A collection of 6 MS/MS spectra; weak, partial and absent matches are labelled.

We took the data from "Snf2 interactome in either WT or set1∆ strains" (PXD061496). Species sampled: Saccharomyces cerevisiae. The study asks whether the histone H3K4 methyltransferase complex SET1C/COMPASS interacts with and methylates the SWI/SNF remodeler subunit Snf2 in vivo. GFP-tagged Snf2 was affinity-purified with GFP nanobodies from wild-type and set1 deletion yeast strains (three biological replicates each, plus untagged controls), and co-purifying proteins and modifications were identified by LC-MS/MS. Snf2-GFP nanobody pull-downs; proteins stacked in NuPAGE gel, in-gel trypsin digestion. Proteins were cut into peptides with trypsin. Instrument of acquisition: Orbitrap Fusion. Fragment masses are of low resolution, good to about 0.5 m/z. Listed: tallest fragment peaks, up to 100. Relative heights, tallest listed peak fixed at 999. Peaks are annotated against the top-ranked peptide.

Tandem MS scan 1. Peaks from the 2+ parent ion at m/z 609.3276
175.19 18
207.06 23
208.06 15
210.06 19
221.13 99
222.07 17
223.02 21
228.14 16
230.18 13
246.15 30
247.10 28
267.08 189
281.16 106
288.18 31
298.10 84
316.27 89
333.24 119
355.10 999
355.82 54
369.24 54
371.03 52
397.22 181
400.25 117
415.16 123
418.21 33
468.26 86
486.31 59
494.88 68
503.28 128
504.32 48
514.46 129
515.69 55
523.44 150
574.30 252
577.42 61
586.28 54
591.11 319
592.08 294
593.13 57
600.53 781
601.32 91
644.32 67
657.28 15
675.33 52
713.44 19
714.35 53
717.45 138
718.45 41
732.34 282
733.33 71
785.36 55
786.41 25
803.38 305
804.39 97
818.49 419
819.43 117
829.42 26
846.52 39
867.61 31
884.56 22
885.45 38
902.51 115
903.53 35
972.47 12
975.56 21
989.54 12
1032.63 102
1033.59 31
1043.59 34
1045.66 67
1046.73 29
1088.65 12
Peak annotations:
- 175.19: y1 +R
- 288.18: y2 +I
- 846.52: y7
- 975.56: y8 +E
- 1032.63: y9 +G
- 586.28: b5
- 714.35: b6 +Q
- 1043.59: b9 +DTI
- 486.31: y4-H2O
- 355.10: b3-NH3
- 902.51: a8
- 600.53: precursor-H2O^2+
- 1033.59: y9 M+1
Candidate: K(+57.02)GETLQDTIR
Confidence: 0.20
Runners-up: KGE(+57.02)TLQDTIR (0.15); (+57.02)-KGETLQDTIR (0.10)
Positional isomers that this scan does not fully resolve.
Precursor neutral mass: 1216.641 Da

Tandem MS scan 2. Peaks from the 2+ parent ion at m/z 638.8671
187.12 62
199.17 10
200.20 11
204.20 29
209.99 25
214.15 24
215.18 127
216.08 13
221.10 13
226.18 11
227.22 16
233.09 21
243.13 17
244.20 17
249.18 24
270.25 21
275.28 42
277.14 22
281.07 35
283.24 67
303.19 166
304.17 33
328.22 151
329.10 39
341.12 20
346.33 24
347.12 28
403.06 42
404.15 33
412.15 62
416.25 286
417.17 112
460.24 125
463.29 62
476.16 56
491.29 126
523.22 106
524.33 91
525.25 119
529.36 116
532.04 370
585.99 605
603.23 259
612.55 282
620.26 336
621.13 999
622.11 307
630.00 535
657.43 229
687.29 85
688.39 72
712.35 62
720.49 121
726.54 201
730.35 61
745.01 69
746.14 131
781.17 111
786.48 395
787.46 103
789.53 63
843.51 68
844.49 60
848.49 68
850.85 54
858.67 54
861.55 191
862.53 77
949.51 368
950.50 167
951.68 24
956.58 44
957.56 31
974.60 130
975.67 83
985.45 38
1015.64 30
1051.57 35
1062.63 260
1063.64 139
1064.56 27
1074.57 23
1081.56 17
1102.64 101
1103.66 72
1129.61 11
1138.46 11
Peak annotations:
- 303.19: y2 +QR
- 416.25: y3 +I
- 529.36: y4 +I
- 657.43: y5 +Q
- 786.48: y6 +E
- 949.51: y7 +Y
- 1062.63: y8 +L
- 532.04: y8^2+
- 215.18: b2 +TL
- 328.22: b3 +L
- 491.29: b4 +Y
- 620.26: b5 +E
- 861.55: b7 +QI
- 974.60: b8 +I
- 1102.64: b9 +Q
- 730.35: b6-H2O
- 843.51: b7-H2O
- 956.58: b8-H2O
- 187.12: a2
- 463.29: a4
- 630.00: precursor-H2O^2+
- 417.17: y3 M+1
- 787.46: y6 M+1
- 862.53: b7 M+1
- 950.50: y7 M+1
- 975.67: b8 M+1
- 1063.64: y8 M+1
- 1103.66: b9 M+1
Candidate: TLLYEQIIQR
Confidence: 0.99
Matched intensity: 49% | Precursor neutral mass: 1275.720 Da | Peptide ends: one end was not made by the enzyme

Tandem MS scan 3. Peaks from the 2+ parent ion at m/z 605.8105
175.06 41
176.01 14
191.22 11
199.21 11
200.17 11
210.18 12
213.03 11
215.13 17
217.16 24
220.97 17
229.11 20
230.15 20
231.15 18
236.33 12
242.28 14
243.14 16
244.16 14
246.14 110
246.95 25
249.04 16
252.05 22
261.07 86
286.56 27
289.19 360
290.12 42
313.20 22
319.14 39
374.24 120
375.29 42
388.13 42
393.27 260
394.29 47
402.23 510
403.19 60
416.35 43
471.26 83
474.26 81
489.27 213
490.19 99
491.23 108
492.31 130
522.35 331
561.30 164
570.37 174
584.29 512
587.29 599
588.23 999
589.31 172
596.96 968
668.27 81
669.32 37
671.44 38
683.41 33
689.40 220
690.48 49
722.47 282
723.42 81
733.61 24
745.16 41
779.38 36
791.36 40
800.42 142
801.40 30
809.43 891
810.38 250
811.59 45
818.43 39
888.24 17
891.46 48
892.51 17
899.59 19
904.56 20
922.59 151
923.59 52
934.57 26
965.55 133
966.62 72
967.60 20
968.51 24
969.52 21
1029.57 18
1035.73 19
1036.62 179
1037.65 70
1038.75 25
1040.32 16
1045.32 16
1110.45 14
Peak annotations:
- 175.06: y1 +R
- 246.14: y2 +A
- 393.27: y3 +F
- 522.35: y4 +E
- 722.47: y6 +LS
- 809.43: y7 +S
- 922.59: y8 +L
- 289.19: b2 +(+27.99)-M(+15.99)L
- 402.23: b3 +L
- 489.27: b4 +S
- 689.40: b6 +LS
- 818.43: b7 +E
- 965.55: b8 +F
- 1036.62: b9 +A
- 791.36: y7-H2O
- 904.56: y8-H2O
- 471.26: b4-H2O
- 584.29: b5-H2O
- 671.44: b6-H2O
- 800.42: b7-H2O
- 261.07: a2
- 374.24: a3
- 596.96: precursor-H2O^2+
- 394.29: y3 M+1
- 403.19: b3 M+1
- 690.48: b6 M+1
- 723.42: y6 M+1
- 801.40: b7-H2O M+1
- 810.38: y7 M+1
- 923.59: y8 M+1
- 966.62: b8 M+1
- 1037.65: b9 M+1
Candidate: (+27.99)-M(+15.99)LLSLSEFAR
Confidence: 0.90
Matched intensity: 64% | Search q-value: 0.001 | Precursor neutral mass: 1209.606 Da

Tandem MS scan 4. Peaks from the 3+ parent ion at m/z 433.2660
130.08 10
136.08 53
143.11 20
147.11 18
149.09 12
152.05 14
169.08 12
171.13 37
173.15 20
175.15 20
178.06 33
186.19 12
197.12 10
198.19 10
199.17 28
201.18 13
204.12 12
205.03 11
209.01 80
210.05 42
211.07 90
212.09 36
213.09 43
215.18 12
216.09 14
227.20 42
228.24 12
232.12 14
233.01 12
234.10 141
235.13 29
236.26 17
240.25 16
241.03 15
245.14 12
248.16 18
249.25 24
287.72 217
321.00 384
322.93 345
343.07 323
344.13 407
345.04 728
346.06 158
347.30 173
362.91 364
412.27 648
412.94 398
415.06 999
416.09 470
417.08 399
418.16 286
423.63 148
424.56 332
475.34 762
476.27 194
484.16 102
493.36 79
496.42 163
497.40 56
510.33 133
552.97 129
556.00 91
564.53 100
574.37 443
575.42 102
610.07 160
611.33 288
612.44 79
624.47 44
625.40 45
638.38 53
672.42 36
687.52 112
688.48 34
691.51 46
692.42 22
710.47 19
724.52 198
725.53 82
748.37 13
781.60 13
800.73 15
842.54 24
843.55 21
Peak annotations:
- 475.34: y5
- 574.37: y6 +V
- 287.72: y6^2+
- 687.52: y7 +L
- 344.13: y7^2+
- 611.33: b5
- 724.52: b6 +L
- 362.91: b6^2+
- 412.27: b7^2+ +V
- 476.27: y5 M+1
- 575.42: y6 M+1
- 612.44: b5 M+1
- 688.48: y7 M+1
- 725.53: b6 M+1
Candidate: (+57.02)-KQPSILVGGTLK
Confidence: 0.35
Runners-up: K(+57.02)QPSILVGGTLK (0.30)
Positional isomers that this scan does not fully resolve.
Precursor neutral mass: 1296.776 Da

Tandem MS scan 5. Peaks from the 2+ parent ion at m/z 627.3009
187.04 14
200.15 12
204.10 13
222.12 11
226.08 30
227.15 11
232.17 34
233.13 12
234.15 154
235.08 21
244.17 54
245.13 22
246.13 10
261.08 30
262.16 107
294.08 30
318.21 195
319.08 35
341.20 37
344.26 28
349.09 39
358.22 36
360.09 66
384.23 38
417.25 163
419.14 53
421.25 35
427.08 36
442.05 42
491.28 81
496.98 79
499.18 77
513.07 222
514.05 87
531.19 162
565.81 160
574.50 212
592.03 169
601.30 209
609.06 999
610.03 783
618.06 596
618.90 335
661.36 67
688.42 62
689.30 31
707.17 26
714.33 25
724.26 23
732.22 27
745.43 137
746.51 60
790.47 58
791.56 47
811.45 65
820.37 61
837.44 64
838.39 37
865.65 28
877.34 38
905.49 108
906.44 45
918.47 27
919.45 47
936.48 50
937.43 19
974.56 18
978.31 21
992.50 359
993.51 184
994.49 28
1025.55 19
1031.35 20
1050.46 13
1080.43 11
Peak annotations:
- 261.08: y3 +GGK
- 318.21: y4 +G
- 417.25: y5 +V
- 601.30: y7 +AI
- 688.42: y8 +S
- 745.43: y9 +G
- 905.49: y10 +C(+57.02)
- 992.50: y11 +S
- 262.16: b2 +(+57.02)-GF
- 349.09: b3 +S
- 724.26: b7
- 837.44: b8 +I
- 936.48: b9 +V
- 1050.46: b11 +GG
- 491.28: b4-H2O
- 918.47: b9-H2O
- 234.15: a2
- 618.06: precursor-H2O^2+
- 689.30: y8 M+1
- 746.51: y9 M+1
- 838.39: b8 M+1
- 906.44: y10 M+1
- 937.43: b9 M+1
Candidate: (+57.02)-GFSC(+57.02)GSAIVGGGK
Confidence: 0.50
Precursor neutral mass: 1252.587 Da

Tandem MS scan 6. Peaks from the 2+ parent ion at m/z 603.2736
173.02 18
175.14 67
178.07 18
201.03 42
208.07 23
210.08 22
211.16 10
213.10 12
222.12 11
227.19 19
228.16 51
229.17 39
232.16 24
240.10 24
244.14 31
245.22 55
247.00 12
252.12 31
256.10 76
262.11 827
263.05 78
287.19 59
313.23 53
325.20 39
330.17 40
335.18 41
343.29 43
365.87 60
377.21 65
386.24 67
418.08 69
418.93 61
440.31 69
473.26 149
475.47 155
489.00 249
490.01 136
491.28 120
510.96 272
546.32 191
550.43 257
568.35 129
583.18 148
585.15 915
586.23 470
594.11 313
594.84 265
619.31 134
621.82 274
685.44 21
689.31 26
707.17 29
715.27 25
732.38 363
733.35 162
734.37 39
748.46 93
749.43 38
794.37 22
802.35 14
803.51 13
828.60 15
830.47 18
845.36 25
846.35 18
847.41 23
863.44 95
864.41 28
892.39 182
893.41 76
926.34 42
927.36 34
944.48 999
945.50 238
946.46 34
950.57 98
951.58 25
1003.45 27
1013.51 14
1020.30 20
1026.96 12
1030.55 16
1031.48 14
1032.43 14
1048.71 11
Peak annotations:
- 175.14: y1 +R
- 262.11: y2 +S
- 377.21: y3 +D
- 491.28: y4 +N
- 619.31: y5 +K
- 748.46: y6 +E
- 863.44: y7 +D
- 950.57: y8 +S
- 256.10: b2 +(+27.99)-NL
- 343.29: b3 +S
- 715.27: b6 +DEK
- 944.48: b8 +ND
- 244.14: y2-H2O
- 245.22: y2-NH3
- 473.26: y4-H2O
- 845.36: y7-H2O
- 325.20: b3-H2O
- 440.31: b4-H2O
- 926.34: b8-H2O
- 228.16: a2
- 1003.45: a9
- 594.11: precursor-H2O^2+
- 749.43: y6 M+1
- 864.41: y7 M+1
- 945.50: b8 M+1
- 951.58: y8 M+1
Candidate: (+27.99)-NLSDEKNDSR
Confidence: 0.45
Runners-up: NLS(+27.99)DEKNDSR (0.40)
Positional isomers that this scan does not fully resolve.
Precursor neutral mass: 1204.533 Da